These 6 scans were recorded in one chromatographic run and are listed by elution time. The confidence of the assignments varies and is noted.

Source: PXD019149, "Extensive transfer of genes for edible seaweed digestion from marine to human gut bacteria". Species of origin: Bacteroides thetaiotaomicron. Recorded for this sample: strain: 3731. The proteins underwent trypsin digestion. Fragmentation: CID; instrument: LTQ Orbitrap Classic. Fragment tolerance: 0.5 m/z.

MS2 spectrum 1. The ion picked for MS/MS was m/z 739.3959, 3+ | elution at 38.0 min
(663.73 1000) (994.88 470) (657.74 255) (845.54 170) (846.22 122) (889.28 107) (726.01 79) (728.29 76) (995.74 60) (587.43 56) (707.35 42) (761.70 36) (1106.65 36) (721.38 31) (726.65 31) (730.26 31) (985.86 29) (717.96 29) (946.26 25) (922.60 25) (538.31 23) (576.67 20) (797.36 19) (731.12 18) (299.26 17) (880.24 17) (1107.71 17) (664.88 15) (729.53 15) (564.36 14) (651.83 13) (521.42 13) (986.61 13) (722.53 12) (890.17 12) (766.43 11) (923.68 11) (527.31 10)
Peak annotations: 728.29 y8, 726.01 y15++, 761.70 y16++, 845.54 y18++, 889.28 y19++, 994.88 y21++, 663.73 y21+++, 707.35 y22+++, 657.74 y21-H2O+++ or y21-NH3+++
Call: PMPNSPAAPTTPVVKPAAPSTGK
Confidence: fairly high, 90%
Lower-ranked matches: none
Molecular formula: C98H162N26O30S
Backbone bonds with an ion: 7 of 22
Precursor neutral mass: 2215.166 Da
Stretches of unproven order: P3-N4, P6-A7, P9-K15, P16-K23

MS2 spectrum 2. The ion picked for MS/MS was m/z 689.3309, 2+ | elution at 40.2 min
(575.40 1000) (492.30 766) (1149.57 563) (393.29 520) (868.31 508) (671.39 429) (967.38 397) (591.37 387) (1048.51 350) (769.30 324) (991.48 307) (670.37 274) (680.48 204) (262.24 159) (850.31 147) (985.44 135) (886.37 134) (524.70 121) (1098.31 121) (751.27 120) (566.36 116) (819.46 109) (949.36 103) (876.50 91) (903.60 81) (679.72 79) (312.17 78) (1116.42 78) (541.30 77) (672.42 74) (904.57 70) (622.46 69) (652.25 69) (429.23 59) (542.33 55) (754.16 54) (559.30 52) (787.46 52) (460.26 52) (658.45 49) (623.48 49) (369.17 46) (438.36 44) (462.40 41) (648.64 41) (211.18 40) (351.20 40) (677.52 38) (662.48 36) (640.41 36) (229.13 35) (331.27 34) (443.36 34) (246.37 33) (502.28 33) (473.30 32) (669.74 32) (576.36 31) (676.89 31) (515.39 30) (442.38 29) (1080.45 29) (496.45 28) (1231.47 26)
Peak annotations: 262.24 y2, 393.29 y3, 492.30 y4, 591.37 y5, 819.46 y7, 876.50 y8, 991.48 y9, 496.45 y9++, 1048.51 y10, 524.70 y10++, 1149.57 y11, 575.40 y11++, 229.13 b2, 502.28 b5, 559.30 b6, 787.46 b8, 886.37 b9, 985.44 b10, 1116.42 b11, 566.36 y11-H2O++, 211.18 b2-H2O, 312.17 b3-H2O, 369.17 b4-H2O, 541.30 b6-H2O, 670.37 b7-H2O, 769.30 b8-H2O, 680.48 prec-H2O++
Call: EVTGN[Deamidated]GEVVVMDK
Confidence: high, 99%
Lower-ranked matches: none
Molecular formula: C57H96N14O23S
Backbone bonds with an ion: 9 of 12
Precursor neutral mass: 1376.647 Da
Stretches of unproven order: E1-V2, E7-V8, D12-K13

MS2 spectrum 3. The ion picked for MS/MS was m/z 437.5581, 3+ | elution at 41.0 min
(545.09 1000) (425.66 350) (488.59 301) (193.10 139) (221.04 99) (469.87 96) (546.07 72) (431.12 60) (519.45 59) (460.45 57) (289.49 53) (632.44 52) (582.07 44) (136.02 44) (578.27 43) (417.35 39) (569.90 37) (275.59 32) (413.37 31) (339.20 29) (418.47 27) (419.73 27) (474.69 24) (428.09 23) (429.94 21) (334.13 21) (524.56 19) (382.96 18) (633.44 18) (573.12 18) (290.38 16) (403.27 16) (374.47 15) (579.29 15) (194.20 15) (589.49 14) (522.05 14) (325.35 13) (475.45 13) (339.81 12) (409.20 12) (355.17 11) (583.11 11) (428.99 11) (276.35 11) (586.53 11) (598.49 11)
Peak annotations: 519.45 y4, 488.59 y8++, 545.09 y9++, 221.04 b2, 460.45 b8++, 582.07 b10++, 193.10 a2
Call: GYIVEIDEDKK picked at isotope +2
Confidence: medium, 65%
Lower-ranked matches: none
Precursor neutral mass: 1309.652 Da (M+2 peak)

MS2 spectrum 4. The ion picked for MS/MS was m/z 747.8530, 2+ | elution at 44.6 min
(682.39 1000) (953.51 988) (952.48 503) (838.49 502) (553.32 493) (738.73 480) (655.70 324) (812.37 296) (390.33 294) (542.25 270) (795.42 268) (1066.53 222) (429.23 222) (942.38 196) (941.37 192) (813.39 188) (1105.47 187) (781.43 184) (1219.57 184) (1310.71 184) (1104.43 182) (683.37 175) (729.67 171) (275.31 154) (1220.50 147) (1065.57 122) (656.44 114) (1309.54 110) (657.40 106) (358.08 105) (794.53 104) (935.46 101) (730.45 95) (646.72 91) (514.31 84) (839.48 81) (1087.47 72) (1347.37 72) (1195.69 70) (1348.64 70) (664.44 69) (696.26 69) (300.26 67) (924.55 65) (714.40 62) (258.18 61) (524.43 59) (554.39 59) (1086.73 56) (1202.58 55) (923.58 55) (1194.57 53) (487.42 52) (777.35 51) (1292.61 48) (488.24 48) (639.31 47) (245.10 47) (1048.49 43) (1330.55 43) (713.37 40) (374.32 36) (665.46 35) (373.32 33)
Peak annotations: 275.31 y2, 390.33 y3, 553.32 y4, 682.39 y5, 781.43 y6, 838.49 y7, 953.51 y8, 1066.53 y9, 1195.69 y10, 1310.71 y11, 655.70 y11++, 300.26 b3, 429.23 b4, 542.25 b5, 714.40 b7, 942.38 b9, 1105.47 b10, 1348.64 b12, 258.18 y2-NH3, 373.32 y3-NH3, 664.44 y5-H2O, 935.46 y8-H2O, 1048.49 y9-H2O, 1292.61 y11-H2O, 524.43 b5-H2O, 639.31 b6-H2O, 696.26 b7-H2O, 795.42 b8-H2O, 924.55 b9-H2O, 1087.47 b10-H2O, 1202.58 b11-H2O, 1330.55 b12-H2O, 514.31 a5, 738.73 prec-H2O++, 554.39 y4 M+1, 683.37 y5 M+1, 839.48 y7 M+1
Call: AIDELN[Deamidated]GVEYDQK
Confidence: high, 98%
Lower-ranked matches: none
Molecular formula: C64H99N15O26
Backbone bonds with an ion: 11 of 12
Precursor neutral mass: 1493.691 Da
Stretches of unproven order: A1-I2

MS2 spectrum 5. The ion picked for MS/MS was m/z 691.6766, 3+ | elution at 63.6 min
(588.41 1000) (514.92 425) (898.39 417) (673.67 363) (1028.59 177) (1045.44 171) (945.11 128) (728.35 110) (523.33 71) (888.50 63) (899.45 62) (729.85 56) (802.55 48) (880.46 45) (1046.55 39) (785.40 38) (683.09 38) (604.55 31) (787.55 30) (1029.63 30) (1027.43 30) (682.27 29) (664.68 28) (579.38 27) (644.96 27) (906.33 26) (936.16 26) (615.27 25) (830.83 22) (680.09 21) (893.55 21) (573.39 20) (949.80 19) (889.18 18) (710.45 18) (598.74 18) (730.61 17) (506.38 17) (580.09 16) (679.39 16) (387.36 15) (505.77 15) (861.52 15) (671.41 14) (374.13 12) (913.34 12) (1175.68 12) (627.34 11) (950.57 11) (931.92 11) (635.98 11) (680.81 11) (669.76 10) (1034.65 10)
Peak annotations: 802.55 y7, 1028.59 y9, 514.92 y9++, 588.41 y10++, 644.96 y11++, 673.67 y12++, 729.85 y13++, 787.55 y14++, 830.83 y15++, 888.50 y16++, 945.11 y17++, 615.27 b6, 728.35 b7, 898.39 b9, 1045.44 b10, 523.33 b10++, 893.55 b17++, 579.38 y10-H2O++, 1027.43 b10-H2O, 899.45 b9 M+1, 1029.63 y9 M+1, 1046.55 b10 M+1
Call: AIIDSDLGIM[Oxidation]PENN[Deamidated]GEVIR
Confidence: fairly high, 85%
Lower-ranked matches: AIIDSDLGIM[Oxidation]PEN[Deamidated]NGEVIR [very low, 15%]
Molecular formula: C87H145N23O33S
Backbone bonds with an ion: 11 of 18
Precursor neutral mass: 2072.008 Da
Stretches of unproven order: A1-I2, P11-E12, N13-V17, I18-R19

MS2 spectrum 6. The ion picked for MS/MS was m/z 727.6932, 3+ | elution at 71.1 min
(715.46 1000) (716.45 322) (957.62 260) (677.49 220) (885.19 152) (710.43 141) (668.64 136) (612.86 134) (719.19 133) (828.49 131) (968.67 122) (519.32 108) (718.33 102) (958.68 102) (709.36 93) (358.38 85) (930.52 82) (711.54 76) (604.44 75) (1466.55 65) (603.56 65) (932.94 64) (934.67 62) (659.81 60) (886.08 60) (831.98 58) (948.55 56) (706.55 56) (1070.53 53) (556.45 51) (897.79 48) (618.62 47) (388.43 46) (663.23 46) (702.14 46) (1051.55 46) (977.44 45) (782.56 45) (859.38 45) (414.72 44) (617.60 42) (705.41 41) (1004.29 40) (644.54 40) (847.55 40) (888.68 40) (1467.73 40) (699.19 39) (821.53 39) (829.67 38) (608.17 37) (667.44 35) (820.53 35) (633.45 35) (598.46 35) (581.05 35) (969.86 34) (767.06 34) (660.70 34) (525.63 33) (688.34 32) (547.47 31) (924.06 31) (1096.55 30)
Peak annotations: 519.32 y5, 715.46 y7, 358.38 y7++, 828.49 y8, 957.62 y9, 617.60 y11++, 948.55 b9, 556.45 b10++, 612.86 b11++, 677.49 b12++, 782.56 b14++, 831.98 b15++, 932.94 b17++, 968.67 b18++, 930.52 b9-H2O, 668.64 b12-H2O++, 716.45 y7 M+1, 829.67 y8 M+1, 958.68 y9 M+1
Call: KDGN[Deamidated]SINAM[Oxidation]YLELPVMAAAR
Confidence: fairly high, 85%
Lower-ranked matches: KDGNSIN[Deamidated]AM[Oxidation]YLELPVMAAAR [very low, 10%]
Molecular formula: C93H153N25O31S2
Backbone bonds with an ion: 9 of 19
Precursor neutral mass: 2180.058 Da
Stretches of unproven order: K1-M9, M16-A17, A19-R20